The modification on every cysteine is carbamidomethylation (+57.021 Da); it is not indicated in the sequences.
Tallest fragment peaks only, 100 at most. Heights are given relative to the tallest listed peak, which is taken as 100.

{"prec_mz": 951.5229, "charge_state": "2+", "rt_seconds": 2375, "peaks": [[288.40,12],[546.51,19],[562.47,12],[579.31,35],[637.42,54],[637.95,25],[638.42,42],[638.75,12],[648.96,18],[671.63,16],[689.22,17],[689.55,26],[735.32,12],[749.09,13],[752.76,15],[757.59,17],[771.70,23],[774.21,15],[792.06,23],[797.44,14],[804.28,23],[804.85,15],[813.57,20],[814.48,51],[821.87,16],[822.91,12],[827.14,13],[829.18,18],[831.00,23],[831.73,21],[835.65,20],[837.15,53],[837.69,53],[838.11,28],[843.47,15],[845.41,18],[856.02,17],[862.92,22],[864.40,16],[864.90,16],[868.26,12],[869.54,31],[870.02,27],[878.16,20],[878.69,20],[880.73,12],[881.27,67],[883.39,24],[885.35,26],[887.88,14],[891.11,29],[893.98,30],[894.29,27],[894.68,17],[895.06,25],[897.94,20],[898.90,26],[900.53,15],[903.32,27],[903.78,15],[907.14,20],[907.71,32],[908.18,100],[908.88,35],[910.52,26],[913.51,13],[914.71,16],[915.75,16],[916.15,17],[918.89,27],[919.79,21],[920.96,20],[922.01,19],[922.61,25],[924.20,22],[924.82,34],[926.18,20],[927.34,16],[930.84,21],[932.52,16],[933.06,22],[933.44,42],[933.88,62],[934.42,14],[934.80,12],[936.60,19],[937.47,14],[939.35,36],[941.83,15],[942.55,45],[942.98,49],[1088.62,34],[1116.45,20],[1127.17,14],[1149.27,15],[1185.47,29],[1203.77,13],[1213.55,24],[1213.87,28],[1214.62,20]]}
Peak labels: 689.55 = y6 | 932.52 = y8 +QD | 1088.62 = y9 +R | 1203.77 = y10 +D | 814.48 = b7 | 1213.55 = b10 +RQD | 797.44 = b7-NH3 | 942.98 = p-H2O²⁺
Ranked matches:
1) LQSLEKDRQDLQSTIK	0.99
Mods: none
Precursor mass error: +5.0 ppm
Share of listed intensity explained: 9%
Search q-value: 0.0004
Residues whose order the peaks leave open: L1-K6, Q9-D10, L11-K16

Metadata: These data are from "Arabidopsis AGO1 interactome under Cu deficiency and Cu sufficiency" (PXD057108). The sample is from Arabidopsis thaliana. The sample: strain: Col-0; material: seedlings; time: 12 days growth; extract: Strep-Tactin affinity purification of TST-AGO1 complexes. The peptides result from digestion with trypsin. Fragmentation was carried out by CID, with Orbitrap Fusion as the instrument. MS2 resolution: low (0.5 m/z tolerance).